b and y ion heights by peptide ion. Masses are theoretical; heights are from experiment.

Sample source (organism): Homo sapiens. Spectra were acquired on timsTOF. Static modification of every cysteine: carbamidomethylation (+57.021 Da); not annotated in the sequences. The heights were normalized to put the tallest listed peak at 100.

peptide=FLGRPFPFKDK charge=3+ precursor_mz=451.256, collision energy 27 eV
262.140|44% <y2>
391.216|6% <y6^2>
517.793|35% <y8^2>
537.303|49% <y4>
546.303|57% <y9^2>
571.335|46% <b5>
602.846|100% <y10^2>
634.356|34% <y5>
815.456|27% <b7>

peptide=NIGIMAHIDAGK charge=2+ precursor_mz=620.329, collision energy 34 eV
228.134|33% <b2>
275.171|52% <y3>
390.198|41% <y4>
398.240|17% <b4>
503.282|51% <y5>
529.280|30% <b5>
600.317|20% <b6>
640.341|53% <y6>
711.378|36% <y7>
737.376|38% <b7>
842.419|37% <y8>
955.503|100% <y9>
965.487|25% <b9>
1012.524|25% <y10>
1093.546|29% <b11>

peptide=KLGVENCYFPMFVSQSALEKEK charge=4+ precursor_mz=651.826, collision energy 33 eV
533.293|65% <y4>
633.340|96% <y11^2>
641.362|57% <b6>
646.377|85% <y5>
698.861|100% <y12^2>
747.387|48% <y13^2>
801.392|86% <b7>
804.446|90% <y7>
932.505|11% <y8>
1019.537|27% <y9>
1111.524|67% <b9>
1265.674|64% <y11>